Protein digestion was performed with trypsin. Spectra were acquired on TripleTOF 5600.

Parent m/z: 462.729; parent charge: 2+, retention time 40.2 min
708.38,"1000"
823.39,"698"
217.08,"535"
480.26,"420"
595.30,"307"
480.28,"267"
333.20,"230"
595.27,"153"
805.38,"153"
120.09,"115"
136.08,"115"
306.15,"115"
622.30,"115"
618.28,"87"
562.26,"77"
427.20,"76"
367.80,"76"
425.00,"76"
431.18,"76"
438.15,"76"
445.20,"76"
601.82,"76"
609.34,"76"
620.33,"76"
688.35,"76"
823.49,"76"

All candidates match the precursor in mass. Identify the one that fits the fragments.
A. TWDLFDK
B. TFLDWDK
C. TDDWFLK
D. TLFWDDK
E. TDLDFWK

Answer: E

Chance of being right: 0.99
Peak assignments: b2 at 217.08 | y2 at 333.20 | b4-H2O at 427.20 | b4 at 445.20 | y3 at 480.26 | y4 at 595.27 | y5 at 708.38 | y6-H2O at 805.38 | y6 at 823.39